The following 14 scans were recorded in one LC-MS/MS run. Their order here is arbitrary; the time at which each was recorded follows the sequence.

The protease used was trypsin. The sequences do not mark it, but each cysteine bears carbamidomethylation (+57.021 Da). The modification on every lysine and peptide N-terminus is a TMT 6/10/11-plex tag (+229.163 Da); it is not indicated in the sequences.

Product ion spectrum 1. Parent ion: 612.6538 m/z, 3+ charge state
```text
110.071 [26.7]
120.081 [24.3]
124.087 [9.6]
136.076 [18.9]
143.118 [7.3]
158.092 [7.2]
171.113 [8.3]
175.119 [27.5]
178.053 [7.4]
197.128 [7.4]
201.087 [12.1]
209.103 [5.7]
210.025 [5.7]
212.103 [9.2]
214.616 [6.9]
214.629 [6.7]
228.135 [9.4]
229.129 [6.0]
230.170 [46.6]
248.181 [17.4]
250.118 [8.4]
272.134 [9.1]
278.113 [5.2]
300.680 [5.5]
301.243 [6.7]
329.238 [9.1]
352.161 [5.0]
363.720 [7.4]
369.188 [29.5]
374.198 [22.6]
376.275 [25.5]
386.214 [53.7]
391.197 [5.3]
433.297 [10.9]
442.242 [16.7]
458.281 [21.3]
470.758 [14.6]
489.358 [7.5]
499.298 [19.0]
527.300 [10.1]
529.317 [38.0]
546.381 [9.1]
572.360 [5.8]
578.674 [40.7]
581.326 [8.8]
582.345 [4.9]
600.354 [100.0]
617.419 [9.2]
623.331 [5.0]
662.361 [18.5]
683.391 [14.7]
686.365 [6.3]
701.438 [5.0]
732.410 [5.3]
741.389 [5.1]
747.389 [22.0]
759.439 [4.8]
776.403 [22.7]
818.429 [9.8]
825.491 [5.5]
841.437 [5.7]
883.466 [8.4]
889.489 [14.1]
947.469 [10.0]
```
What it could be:
#1 VEAAM(+15.99)AELNYIPNR, 99%
Assignments: Y immonium 136.076; y1-17 158.092; y1 175.119; internal EA 201.087; internal PN 212.103; internal LN 228.135; cleaved tag 230.170; internal NY-28 250.118; y2-17 272.134; internal NY 278.113; a1 301.243; b1 329.238; y3-17 369.188; y3 386.214; internal LNY 391.197; b2 458.281; y4 499.298; b3 529.317; a4 572.360; b4-18 582.345; b4 600.354; y5 662.361; b5-64 683.391; b5 747.389; y6 776.403; b6 818.429; b7-64 883.466; y7 889.489; b7 947.469
Elution time: 49.3 minutes

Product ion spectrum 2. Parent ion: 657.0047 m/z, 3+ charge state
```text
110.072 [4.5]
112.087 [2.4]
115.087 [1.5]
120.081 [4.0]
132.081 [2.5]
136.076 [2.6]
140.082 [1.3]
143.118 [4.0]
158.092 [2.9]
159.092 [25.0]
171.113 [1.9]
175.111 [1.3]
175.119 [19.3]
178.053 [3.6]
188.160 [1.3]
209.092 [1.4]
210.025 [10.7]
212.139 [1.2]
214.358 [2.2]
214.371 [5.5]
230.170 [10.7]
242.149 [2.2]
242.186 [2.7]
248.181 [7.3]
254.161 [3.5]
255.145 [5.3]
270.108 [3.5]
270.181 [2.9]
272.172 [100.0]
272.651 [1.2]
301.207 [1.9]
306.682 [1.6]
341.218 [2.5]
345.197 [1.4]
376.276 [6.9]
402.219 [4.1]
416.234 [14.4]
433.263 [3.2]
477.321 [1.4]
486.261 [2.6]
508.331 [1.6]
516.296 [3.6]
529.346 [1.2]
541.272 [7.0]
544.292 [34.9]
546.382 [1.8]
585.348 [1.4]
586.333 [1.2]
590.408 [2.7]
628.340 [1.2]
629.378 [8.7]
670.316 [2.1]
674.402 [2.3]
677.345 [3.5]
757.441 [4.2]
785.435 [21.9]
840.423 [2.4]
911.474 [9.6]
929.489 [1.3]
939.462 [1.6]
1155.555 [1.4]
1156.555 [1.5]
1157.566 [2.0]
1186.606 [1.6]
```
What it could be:
#1 ADQIQWSAGIEPGDPR, 99%
Assignments: R-17 immonium 112.087; internal GI-28 143.118; y1-17 158.092; W immonium 159.092; internal GI 171.113; y1 175.119; cleaved tag 230.170; internal QI 242.149; y2-18 254.161; y2-17 255.145; internal PGD 270.108; y2 272.172; b1 301.207; b2 416.234; a3 516.296; y5 541.272; b3 544.292; y6 670.316; a5 757.441; b5 785.435; y8 840.423; b9 1186.606
Elution time: 50.5 minutes

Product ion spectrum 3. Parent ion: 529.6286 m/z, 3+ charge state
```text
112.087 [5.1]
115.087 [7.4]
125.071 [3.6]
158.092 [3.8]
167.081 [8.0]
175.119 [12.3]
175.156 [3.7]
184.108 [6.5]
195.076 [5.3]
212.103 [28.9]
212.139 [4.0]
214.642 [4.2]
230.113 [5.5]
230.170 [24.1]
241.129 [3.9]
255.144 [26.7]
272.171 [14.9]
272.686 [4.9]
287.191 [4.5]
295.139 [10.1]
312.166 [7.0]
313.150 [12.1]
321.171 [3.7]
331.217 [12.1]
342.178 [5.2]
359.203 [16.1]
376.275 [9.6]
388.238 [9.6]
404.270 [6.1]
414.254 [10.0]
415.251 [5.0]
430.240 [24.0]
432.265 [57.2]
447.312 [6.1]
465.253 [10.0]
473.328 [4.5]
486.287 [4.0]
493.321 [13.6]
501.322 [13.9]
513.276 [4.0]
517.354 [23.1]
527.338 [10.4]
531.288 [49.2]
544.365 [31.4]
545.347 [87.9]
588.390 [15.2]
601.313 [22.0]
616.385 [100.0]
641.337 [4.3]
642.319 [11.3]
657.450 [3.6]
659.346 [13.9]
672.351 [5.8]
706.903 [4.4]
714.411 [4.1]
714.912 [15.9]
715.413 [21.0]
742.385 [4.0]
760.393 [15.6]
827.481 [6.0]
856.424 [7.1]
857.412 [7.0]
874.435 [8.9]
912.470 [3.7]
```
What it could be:
#1 TTLAPNTQTASPR, 99%
Assignments: R-17 immonium 112.087; y1-17 158.092; y1 175.119; internal PN-28 184.108; internal PN 212.103; internal TQ 230.113; cleaved tag 230.170; y2-17 255.144; y2 272.171; internal PNT-18 295.139; internal PNT 313.150; y6-18^2 321.171; b1 331.217; y3-17 342.178; y3 359.203; a2 404.270; b2-18 414.254; y4 430.240; b2 432.265; y5-18 513.276; a3 517.354; b3-18 527.338; y5 531.288; b3 545.347; a4 588.390; b4 616.385; y6-18 641.337; y6-17 642.319; y6 659.346; y7-18 742.385; y7 760.393; b6 827.481; y8-18 856.424; y8-17 857.412; y8 874.435
Elution time: 31.8 minutes

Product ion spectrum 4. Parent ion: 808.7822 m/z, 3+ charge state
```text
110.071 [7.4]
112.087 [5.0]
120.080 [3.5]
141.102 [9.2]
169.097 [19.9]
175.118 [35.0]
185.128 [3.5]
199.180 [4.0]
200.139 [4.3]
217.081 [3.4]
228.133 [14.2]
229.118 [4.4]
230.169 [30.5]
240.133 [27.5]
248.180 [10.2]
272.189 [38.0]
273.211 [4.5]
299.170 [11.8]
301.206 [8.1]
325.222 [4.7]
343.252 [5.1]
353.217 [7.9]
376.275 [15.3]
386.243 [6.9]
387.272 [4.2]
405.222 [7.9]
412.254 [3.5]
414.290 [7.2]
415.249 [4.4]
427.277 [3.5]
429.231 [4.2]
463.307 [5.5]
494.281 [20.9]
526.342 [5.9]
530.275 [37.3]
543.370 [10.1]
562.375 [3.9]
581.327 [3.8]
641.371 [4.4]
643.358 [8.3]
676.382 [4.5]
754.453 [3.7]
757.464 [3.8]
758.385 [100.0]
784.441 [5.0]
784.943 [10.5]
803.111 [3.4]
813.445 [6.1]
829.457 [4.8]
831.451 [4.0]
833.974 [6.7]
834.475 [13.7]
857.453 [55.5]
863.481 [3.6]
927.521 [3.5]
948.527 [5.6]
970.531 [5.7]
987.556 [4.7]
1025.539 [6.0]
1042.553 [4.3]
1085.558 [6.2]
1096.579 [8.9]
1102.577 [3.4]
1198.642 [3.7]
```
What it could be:
#1 ANDIDVPAALIDSEIDVLRR, 99%
Assignments: R-17 immonium 112.087; internal PA-28 141.102; internal PA 169.097; y1 175.118; internal AL 185.128; internal SE 217.081; internal DI 229.118; cleaved tag 230.169; internal PAA 240.133; y4^2 272.189; a1 273.211; b1 301.206; internal PAAL 353.217; y6^2 386.243; b2 415.249; y3-17 427.277; internal LIDS 429.231; y8^2 494.281; y4-17 526.342; b3 530.275; y4 543.370; internal PAALID 581.327; y5-17 641.371; b4 643.358; y6-17 754.453; b5 758.385; y14^2 784.441; a6 829.457; y15^2 833.974; b6 857.453; y8-17 970.531; y8 987.556; b8 1025.539; y9-17 1085.558; b9 1096.579; y9 1102.577; y10-17 1198.642
Elution time: 72.7 minutes

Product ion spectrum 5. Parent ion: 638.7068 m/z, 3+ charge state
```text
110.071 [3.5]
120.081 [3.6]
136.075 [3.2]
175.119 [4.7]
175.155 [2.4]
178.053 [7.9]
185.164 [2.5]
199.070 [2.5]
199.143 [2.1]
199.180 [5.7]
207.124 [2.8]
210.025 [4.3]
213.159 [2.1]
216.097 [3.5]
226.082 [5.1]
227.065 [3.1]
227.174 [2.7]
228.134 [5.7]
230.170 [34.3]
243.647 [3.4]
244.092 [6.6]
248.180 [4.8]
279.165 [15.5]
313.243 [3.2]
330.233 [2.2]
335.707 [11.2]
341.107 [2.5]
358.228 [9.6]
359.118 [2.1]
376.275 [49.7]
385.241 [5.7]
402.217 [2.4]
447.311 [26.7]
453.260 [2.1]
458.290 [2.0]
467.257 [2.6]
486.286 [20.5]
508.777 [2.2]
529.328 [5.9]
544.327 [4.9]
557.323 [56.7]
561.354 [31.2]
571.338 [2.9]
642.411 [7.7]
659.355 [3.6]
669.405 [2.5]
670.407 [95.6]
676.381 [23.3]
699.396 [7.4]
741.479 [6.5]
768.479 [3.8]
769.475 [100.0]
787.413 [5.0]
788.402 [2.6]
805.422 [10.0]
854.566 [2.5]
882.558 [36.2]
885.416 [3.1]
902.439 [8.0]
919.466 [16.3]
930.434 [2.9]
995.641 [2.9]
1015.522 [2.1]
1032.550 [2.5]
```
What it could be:
#1 QQALVLINEDNAK, 99%
Assignments: internal LV-28 185.164; internal LI-28 199.180; internal LV 213.159; internal NE-28 216.097; internal NE-18 226.082; internal LI 227.174; internal IN 228.134; cleaved tag 230.170; internal NE 244.092; a1 330.233; internal NED-18 341.107; b1 358.228; internal NED 359.118; y1 376.275; y2 447.311; a2 458.290; b2 486.286; a3 529.328; y3-17 544.327; b3 557.323; y3 561.354; a4 642.411; y4-17 659.355; b4 670.407; y4 676.381; a5 741.479; b5 769.475; y5-18 787.413; y5-17 788.402; y5 805.422; a6 854.566; b6 882.558; y6-17 902.439; y6 919.466; b7 995.641; y7-17 1015.522; y7 1032.550
Elution time: 50.6 minutes

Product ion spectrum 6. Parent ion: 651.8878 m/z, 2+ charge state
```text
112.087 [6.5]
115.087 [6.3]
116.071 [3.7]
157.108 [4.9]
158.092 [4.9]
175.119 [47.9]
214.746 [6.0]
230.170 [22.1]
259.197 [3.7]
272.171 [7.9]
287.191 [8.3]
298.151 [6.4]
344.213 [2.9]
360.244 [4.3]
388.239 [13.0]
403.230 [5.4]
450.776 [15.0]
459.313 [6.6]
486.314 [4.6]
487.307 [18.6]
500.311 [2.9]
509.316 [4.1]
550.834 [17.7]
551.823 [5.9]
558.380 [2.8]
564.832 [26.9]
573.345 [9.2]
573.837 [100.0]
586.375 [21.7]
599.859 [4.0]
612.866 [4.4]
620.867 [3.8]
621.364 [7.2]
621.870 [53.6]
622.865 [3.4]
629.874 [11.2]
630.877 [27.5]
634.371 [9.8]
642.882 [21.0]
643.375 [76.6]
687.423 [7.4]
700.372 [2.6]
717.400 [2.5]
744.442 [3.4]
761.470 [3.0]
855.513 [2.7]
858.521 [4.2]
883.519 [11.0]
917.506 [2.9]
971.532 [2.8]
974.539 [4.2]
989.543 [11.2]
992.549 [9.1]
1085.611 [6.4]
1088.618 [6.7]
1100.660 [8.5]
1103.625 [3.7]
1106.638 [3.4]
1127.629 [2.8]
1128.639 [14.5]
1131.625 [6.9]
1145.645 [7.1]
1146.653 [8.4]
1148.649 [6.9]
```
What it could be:
#1 GTVVTGRVER, 99%
Assignments: R-17 immonium 112.087; y1-18 157.108; y1-17 158.092; y1 175.119; cleaved tag 230.170; a1 259.197; b1 287.191; a2 360.244; b2 388.239; y3 403.230; b7^2 450.776; a3 459.313; b3 487.307; b8^2 500.311; a4 558.380; b9^2 564.832; b4 586.375; precursor-18^2 642.882; precursor-17^2 643.375; b5 687.423; y6-17 700.372; y6 717.400; b6 744.442; b7-17 883.519
Elution time: 26.7 minutes

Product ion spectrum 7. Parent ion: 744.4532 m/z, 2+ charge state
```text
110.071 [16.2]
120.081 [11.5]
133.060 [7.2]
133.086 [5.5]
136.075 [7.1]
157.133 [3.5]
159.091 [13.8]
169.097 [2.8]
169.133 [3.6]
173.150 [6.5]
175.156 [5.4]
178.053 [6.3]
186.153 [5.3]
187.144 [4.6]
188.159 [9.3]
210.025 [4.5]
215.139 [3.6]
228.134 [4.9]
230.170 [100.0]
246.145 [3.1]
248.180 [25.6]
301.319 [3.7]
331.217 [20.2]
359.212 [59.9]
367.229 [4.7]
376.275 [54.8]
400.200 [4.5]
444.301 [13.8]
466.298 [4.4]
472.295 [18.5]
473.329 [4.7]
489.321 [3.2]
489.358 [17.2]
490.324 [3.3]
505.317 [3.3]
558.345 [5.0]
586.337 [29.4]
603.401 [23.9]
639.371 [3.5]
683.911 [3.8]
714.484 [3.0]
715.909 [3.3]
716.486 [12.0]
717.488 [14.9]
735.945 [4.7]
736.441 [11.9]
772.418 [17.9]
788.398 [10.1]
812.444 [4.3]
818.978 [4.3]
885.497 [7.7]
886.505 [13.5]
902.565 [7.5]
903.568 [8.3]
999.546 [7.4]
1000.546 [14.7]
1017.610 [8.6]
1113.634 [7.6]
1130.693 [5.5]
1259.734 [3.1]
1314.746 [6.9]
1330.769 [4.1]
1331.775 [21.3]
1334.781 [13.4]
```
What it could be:
#1 EINWLNLK, 99%
Assignments: W immonium 159.091; internal IN 228.134; cleaved tag 230.170; a1 331.217; b1 359.212; y1 376.275; a2 444.301; b2 472.295; y2 489.358; a3 558.345; b3 586.337; y3 603.401; y4 716.486; precursor-17^2 735.945; b4 772.418; b5 885.497; y5 902.565; y5 13C 903.568; b6 999.546
Elution time: 63.4 minutes

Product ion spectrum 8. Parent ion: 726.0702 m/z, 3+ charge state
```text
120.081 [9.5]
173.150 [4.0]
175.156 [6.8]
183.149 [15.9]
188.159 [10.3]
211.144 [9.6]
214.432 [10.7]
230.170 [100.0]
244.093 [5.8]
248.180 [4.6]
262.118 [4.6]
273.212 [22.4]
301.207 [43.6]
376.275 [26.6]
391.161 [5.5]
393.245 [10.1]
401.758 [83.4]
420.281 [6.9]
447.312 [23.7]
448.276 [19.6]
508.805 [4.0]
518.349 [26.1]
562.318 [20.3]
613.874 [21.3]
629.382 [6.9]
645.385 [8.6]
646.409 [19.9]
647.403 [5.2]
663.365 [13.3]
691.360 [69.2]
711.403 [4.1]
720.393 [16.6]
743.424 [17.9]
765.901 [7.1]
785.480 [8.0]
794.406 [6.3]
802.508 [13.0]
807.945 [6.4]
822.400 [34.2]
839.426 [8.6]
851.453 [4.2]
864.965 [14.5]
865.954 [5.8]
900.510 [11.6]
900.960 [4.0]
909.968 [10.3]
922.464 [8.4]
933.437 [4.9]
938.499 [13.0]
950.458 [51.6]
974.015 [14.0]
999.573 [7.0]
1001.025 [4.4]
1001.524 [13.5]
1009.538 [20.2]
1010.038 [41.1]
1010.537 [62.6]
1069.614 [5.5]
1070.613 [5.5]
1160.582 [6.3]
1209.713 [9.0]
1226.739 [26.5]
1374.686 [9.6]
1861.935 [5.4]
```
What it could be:
#1 AFNEMQPIVDRQAAK, 99%
Assignments: F immonium 120.081; internal PI-28 183.149; internal PI 211.144; cleaved tag 230.170; internal NE 244.093; internal FN 262.118; a1 273.212; b1 301.207; y1 376.275; internal FNE 391.161; y5-17^2 393.245; y5^2 401.758; a2 420.281; y2 447.312; b2 448.276; y7^2 508.805; y3 518.349; b3 562.318; y9^2 613.874; y4-17 629.382; y4 646.409; a4 663.365; b4 691.360; precursor-17^3 720.393; y11^2 743.424; b11^2 765.901; y5-17 785.480; a5 794.406; y5 802.508; y12^2 807.945; b5 822.400; y13^2 864.965; y6-17 900.510; b14^2 900.960; a6 922.464; b6-17 933.437; y14^2 938.499; b6 950.458; y7-17 999.573; y9-17 1209.713; y9 1226.739; b10 1374.686
Elution time: 46.6 minutes

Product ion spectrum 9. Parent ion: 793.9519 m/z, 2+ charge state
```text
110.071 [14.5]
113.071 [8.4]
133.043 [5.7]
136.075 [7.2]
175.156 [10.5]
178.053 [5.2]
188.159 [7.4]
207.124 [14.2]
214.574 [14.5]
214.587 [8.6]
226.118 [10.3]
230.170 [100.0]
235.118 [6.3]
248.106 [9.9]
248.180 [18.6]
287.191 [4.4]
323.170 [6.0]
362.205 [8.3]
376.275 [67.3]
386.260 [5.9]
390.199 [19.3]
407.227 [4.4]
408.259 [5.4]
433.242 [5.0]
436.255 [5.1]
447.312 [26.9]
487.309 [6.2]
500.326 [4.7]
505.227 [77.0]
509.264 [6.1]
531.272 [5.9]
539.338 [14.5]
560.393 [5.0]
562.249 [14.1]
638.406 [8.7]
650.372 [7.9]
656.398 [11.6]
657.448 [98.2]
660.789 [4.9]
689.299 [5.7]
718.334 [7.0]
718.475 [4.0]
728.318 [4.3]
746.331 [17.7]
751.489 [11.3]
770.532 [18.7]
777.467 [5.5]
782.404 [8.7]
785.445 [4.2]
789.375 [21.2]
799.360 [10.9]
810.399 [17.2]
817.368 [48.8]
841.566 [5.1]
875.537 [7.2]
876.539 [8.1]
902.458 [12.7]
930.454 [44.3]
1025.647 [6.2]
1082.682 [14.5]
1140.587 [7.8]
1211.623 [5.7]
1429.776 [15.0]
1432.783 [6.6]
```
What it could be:
#1 CDGPSALPLAK, 99%
Assignments: C(cam) immonium 133.043; cleaved tag 230.170; a1 362.205; y1 376.275; b1 390.199; y2 447.312; b2 505.227; y3 560.393; b3 562.249; y4 657.448; a5 718.334; b5-18 728.318; b5 746.331; y5 770.532; a6 789.375; b6-18 799.360; b6 817.368; y6 841.566; a7 902.458; b7 930.454; y8 1025.647; y9 1082.682; b9 1140.587; b10 1211.623
Elution time: 47.4 minutes

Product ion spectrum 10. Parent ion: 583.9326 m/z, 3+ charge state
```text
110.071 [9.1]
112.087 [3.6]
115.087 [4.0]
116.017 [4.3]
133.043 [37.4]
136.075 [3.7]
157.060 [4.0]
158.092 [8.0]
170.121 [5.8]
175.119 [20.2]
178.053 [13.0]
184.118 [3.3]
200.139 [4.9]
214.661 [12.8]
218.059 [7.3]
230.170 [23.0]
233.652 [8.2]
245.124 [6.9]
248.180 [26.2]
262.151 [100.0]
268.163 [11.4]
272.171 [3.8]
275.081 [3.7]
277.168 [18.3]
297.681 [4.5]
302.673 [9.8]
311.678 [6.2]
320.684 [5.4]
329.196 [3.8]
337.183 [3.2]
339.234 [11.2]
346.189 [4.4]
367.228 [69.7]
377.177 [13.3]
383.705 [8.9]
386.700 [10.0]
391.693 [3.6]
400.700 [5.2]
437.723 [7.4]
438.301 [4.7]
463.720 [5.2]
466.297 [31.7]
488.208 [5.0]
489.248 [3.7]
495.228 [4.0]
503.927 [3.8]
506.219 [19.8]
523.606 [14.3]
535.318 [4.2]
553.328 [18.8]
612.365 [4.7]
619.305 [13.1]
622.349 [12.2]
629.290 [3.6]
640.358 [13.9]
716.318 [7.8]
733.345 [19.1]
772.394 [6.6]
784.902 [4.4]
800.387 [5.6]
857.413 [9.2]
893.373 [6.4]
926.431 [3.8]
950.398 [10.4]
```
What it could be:
#1 HVSSCGCNIEDSR, 99%
Assignments: H immonium 110.071; R-17 immonium 112.087; C(cam) immonium 133.043; y1-17 158.092; y1 175.119; b1^2 184.118; internal CG 218.059; cleaved tag 230.170; b2^2 233.652; y2-17 245.124; y2 262.151; b3-18^2 268.163; internal CN 275.081; b3^2 277.168; b4-18^2 311.678; b4^2 320.684; a1 339.234; b1 367.228; y3 377.177; b5-18^2 391.693; b5^2 400.700; a2 438.301; b2 466.297; y4-18 488.208; y4 506.219; b3-18 535.318; b3 553.328; a4 612.365; y5 619.305; b4-18 622.349; b4 640.358; y6-17 716.318; y6 733.345; a5 772.394; b5 800.387; b6 857.413; y7 893.373; y8 950.398
Elution time: 25.2 minutes

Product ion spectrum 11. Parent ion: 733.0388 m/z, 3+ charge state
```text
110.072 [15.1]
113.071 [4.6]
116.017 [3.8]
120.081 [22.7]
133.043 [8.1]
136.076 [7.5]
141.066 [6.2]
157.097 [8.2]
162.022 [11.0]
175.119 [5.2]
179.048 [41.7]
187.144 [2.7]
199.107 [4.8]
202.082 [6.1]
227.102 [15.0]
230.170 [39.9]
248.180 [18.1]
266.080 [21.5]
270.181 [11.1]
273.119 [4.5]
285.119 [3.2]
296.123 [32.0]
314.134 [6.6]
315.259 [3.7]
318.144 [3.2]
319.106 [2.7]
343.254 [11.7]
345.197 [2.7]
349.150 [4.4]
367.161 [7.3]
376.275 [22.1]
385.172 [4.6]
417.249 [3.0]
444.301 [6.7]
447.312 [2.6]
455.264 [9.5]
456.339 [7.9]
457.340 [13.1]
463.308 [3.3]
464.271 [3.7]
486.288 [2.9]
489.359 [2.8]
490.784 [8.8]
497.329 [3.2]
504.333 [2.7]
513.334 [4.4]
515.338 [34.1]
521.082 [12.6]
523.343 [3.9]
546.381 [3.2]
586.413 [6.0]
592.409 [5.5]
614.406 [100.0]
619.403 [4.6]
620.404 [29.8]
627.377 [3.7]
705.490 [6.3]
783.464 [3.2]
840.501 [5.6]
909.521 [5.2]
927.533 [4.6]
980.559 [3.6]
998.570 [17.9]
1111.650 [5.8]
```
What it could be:
#1 LTAVPESAIVNSTFSNASC, 99%
Assignments: F immonium 120.081; C(cam) immonium 133.043; y1 179.048; internal PE-28 199.107; internal NS 202.082; internal PE 227.102; cleaved tag 230.170; y2 266.080; internal SNA 273.119; internal PES-18 296.123; internal PES 314.134; a1 315.259; y3-18 319.106; b1 343.254; internal FSN 349.150; internal PESA 385.172; b2 444.301; b3-18 497.329; b3 515.338; a4 586.413; b4 614.406; b6 840.501; b7-18 909.521; b7 927.533; b8-18 980.559; b8 998.570; b9 1111.650
Elution time: 62.4 minutes

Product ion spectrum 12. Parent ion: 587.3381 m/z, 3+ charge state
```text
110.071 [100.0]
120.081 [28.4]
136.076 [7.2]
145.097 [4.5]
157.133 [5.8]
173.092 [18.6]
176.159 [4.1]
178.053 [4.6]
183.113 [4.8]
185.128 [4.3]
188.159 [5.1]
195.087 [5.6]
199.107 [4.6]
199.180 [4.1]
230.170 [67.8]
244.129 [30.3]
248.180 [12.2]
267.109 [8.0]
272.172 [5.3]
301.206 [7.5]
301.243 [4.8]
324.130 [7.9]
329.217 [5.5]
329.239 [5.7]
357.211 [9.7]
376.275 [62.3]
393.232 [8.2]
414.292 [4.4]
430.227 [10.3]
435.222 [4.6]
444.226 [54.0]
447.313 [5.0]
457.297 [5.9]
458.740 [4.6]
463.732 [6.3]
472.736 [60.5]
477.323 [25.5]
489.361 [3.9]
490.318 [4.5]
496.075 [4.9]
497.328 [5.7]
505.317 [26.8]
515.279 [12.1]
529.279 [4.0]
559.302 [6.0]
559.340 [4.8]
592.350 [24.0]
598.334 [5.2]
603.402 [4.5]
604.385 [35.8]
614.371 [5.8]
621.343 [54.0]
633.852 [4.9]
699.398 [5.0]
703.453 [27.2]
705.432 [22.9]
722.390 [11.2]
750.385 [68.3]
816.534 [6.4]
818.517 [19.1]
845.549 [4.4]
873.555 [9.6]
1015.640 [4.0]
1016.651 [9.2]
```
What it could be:
#1 YLDEHGIVVEK, 99%
Assignments: H immonium 110.071; Y immonium 136.076; internal HG 195.087; cleaved tag 230.170; internal EH 267.109; internal EHG 324.130; y1 376.275; b1 393.232; b5-18^2 435.222; b5^2 444.226; b6-18^2 463.732; b6^2 472.736; y2 505.317; b7^2 529.279; y3 604.385; b3 621.343; y4 703.453; a4 722.390; b4 750.385; y5 816.534; y6 873.555
Elution time: 46.4 minutes

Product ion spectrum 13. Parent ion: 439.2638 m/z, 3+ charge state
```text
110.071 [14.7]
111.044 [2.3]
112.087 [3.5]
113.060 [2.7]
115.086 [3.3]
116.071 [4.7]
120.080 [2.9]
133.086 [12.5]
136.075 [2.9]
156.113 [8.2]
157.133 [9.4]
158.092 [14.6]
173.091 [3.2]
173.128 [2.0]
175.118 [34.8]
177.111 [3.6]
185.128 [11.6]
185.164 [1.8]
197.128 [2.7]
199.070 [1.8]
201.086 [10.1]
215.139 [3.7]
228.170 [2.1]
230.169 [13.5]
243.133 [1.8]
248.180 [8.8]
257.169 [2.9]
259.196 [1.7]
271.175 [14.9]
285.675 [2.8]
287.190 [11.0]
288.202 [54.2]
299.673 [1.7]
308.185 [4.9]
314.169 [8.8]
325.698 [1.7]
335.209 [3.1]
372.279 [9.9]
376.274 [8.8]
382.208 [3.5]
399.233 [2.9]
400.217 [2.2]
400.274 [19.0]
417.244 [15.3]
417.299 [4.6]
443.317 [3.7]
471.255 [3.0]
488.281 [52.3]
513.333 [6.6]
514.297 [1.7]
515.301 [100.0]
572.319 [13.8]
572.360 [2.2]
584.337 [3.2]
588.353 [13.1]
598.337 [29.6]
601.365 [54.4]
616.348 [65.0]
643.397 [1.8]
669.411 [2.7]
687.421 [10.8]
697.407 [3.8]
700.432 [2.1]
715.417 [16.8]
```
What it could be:
#1 GIDTVLAELR, 99%
Assignments: R-17 immonium 112.087; internal LA-28 157.133; y1-17 158.092; internal AE-28 173.091; y1 175.118; internal LA 185.128; internal AE 201.086; internal EL-28 215.139; cleaved tag 230.169; internal EL 243.133; a1 259.196; y2-17 271.175; b1 287.190; y2 288.202; internal LAE 314.169; a2 372.279; y3-18 399.233; y3-17 400.217; b2 400.274; y3 417.244; y4-17 471.255; y4 488.281; b3 515.301; y5-17 584.337; a4 588.353; b4-18 598.337; y5 601.365; b4 616.348; a5 687.421; b5-18 697.407; y6 700.432; b5 715.417
Elution time: 63.8 minutes

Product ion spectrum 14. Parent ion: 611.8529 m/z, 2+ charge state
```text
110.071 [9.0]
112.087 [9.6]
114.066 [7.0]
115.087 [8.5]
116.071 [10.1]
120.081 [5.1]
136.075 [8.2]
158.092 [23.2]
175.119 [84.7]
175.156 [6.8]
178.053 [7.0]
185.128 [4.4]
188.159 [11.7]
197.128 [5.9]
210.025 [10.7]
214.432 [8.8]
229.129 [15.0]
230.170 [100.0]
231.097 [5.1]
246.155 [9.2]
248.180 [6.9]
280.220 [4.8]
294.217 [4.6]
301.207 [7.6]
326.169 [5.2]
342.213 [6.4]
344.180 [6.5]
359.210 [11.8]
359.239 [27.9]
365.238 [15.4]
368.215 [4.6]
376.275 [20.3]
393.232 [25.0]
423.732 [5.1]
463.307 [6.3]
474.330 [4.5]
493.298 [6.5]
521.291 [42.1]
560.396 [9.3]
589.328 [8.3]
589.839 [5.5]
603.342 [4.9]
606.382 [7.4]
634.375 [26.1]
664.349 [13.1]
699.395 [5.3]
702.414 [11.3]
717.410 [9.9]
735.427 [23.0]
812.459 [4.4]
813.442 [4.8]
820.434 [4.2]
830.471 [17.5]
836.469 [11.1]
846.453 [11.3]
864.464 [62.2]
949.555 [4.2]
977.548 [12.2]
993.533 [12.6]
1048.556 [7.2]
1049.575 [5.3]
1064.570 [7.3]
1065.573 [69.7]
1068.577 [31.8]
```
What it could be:
#1 YQLTELAR, 99%
Assignments: R-17 immonium 112.087; Y immonium 136.075; y1-17 158.092; y1 175.119; internal LA 185.128; y2-17 229.129; cleaved tag 230.170; internal TE 231.097; y2 246.155; internal LTE-18 326.169; y3-17 342.213; internal LTE 344.180; y3 359.239; a1 365.238; b1 393.232; a2 493.298; b2 521.291; y5 589.328; precursor-17^2 603.342; a3 606.382; b3 634.375; y6 702.414; b4-18 717.410; b4 735.427; y7-18 812.459; y7-17 813.442; y7 830.471; a5 836.469; b5-18 846.453; b5 864.464; a6 949.555; b6 977.548
Elution time: 47.4 minutes